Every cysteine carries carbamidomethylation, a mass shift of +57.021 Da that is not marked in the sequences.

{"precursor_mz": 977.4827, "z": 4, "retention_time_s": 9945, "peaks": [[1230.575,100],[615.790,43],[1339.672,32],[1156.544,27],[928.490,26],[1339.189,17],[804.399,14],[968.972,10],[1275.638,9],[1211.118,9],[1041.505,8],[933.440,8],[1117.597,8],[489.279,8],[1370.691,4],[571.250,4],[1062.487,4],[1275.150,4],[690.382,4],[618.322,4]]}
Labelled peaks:
- 489.279: y4
- 615.790: y10 2+
- 618.322: y5
- 690.382: b12 2+
- 804.399: y6
- 928.490: b8
- 933.440: y7
- 1062.487: y8
- 1117.597: b20 2+
- 1230.575: y10
- 1275.150: b23 2+
- 1339.189: b24 2+
Possible sequences:
- KYSDHIALPIQLPKEQAATEGEEQPAEEWETVNR (good, 90%)
Mods: none
Calculated mass: 3905.9072 Da
Mass error: -1.4 ppm
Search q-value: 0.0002
Protein match: Chaperone protein HtpG (htpG, Q88FB9)
Neutral mass: 3905.902 Da
Residues whose order the peaks leave open: K1-L8, P9-L12, P13-E20, G21-E23, P25-A26, T31-R34

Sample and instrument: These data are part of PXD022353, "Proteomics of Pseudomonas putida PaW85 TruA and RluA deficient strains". Organism(s): Pseudomonas putida KT2440. Sample details: strain: PaW85 (KT2440 isogenic); material: whole cells; genotype: truA deletion; medium: M9 glucose + casamino acids; time: mid-log phase. The protease used was trypsin. What were the spectra measured on? LTQ Orbitrap XL.